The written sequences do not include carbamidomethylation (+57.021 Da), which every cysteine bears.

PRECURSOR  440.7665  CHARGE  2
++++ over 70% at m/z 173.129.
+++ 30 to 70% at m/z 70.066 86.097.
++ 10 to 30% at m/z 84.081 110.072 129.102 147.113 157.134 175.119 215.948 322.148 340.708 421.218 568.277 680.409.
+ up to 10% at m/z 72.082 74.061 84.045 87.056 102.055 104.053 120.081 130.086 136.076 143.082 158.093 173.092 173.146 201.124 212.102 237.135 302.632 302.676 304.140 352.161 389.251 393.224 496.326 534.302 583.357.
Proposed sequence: SLPSHVLK
Match probability: 95%
Other candidates: none close
Mass error: +0.7 ppm | Matched intensity: 71% | Bond coverage: 4 of 7 | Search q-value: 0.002 | Protein: Citrate synthase (EmuJ_001028500, A0A068YK77) | Taxon: Echinococcus multilocularis | Order not shown by the fragments: S1-L2, H5-L7
Interpreted peaks: imm P (70.07); imm V (72.08); imm K-NH3 (84.08); imm L/I (86.10); imm H (110.07); y1-H2O (129.10); y1-NH3 (130.09); y1 (147.11); a2 (173.13); b2 (201.12); internal-HV (237.14); internal-PSH-H2O (304.14); internal-PSH (322.15); y6++ (340.71); internal-PSHV (421.22); y4 (496.33); internal-PSHVL (534.30); y5 (583.36); y6 (680.41)

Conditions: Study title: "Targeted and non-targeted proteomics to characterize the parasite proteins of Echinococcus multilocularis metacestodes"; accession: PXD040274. The sample comes from Echinococcus multilocularis. Experimental condition: material: metacestode vesicle tissue; method: nanoLC C18, Q Exactive, data-dependent label-free. Proteins were subjected to digestion with trypsin. Ions fragmented via HCD.